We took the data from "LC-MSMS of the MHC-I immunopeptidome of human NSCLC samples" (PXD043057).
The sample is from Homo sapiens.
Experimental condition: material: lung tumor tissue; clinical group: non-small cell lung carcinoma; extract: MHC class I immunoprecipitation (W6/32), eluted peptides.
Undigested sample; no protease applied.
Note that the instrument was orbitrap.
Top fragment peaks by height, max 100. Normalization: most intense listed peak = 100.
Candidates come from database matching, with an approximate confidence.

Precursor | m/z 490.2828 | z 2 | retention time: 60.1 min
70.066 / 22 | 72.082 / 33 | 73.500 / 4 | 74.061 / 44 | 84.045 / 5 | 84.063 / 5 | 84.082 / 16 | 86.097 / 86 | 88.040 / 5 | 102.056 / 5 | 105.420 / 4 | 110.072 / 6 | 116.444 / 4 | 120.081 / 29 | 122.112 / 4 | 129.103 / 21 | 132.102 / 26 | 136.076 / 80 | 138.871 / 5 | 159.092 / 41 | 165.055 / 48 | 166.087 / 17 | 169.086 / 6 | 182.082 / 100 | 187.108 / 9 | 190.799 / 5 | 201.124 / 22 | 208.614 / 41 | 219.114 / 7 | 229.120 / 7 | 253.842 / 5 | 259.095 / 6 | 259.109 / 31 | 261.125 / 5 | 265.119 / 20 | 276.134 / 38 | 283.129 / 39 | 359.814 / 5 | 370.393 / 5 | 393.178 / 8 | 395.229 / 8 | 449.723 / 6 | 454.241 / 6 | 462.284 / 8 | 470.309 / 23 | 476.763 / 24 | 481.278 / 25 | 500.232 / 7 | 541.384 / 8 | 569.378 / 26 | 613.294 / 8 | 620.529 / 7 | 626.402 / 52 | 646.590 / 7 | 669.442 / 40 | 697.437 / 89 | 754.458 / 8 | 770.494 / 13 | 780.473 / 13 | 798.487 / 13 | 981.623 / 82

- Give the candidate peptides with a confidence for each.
  SRLLVGATY [0.99]

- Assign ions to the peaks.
  72.082 is V immonium; 74.061 is T immonium; 86.097 is L/I immonium; 136.076 is Y immonium; 182.082 is y1; 265.119 is y2-18; 283.129 is y2; 393.178 is y4-18; 470.309 is b4; 481.278 is p-18^2; 541.384 is a5; 569.378 is b5; 626.402 is b6; 669.442 is a7; 697.437 is b7; 770.494 is a8; 780.473 is b8-18; 798.487 is b8

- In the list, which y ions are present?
  y1 and y2.

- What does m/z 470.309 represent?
  You are looking at b4 at m/z 470.309, which corresponds to the first 4 residues (SRLL), charge 1+.

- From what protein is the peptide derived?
  Plexin-D1 (PLXND1, Q9Y4D7), residues 205 to 213.

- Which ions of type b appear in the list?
  b4, b5, b6, b7 and b8.